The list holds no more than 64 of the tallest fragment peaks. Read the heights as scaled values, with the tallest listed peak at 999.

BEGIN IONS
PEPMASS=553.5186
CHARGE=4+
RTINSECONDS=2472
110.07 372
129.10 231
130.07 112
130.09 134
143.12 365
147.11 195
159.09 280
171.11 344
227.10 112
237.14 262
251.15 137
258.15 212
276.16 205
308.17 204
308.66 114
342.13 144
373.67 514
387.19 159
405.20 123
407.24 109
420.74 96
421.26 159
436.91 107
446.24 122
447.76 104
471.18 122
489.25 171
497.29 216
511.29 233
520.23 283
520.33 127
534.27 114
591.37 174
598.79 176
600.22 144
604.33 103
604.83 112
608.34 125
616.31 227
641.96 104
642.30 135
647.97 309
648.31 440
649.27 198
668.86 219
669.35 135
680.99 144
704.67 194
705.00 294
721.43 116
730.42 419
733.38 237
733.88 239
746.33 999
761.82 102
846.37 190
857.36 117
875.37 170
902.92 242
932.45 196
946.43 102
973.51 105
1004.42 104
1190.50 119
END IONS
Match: VAVHLAVHGHWEEPEDEEK
Certainty: near certain, 99%
Alternative assignments: none
Molecular formula: C98H143N27O32
Monoisotopic mass: 2210.0392 Da
Matched intensity: 79%
Backbone bonds with an ion: 15 of 18
Taxon: Homo sapiens
Neutral mass: 2210.045 Da
Residues the ladder does not order: V7-H10
Fragment matches:
746.33	y6
373.67	y6²⁺
648.31	y16³⁺ iso1
110.07	imm. H
143.12	a2
171.11	b2
647.97	y16³⁺
705.00	y18³⁺ iso1
520.23	y4
159.09	imm. W
237.14	internal VH
902.92	y15²⁺
733.88	b13²⁺ iso1
733.38	b13²⁺
511.29	b10²⁺
129.10	y1-H2O
668.86	b12²⁺
258.15	y2-H2O
276.16	y2
308.17	internal AVH
649.27	y5
147.11	y1
704.67	y18³⁺
846.37	y14²⁺
591.37	b6
489.25	b13³⁺
875.37	y7
421.26	internal AVHL
387.19	y3-H2O
680.99	y17³⁺
342.13	internal PED
600.22	internal PEDEE
251.15	internal HL
130.09	y1-NH3
520.33	b5
405.20	y3
471.18	internal EPED
446.24	b12³⁺
1190.50	y9
857.36	y7-H2O
227.10	internal EP
130.07	y2-NH3²⁺
604.83	b11²⁺ iso1
407.24	b4
1004.42	y8
604.33	b11²⁺

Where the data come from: The biological material was derived from Homo sapiens. enzyme=trypsin. Which fragmentation method? HCD.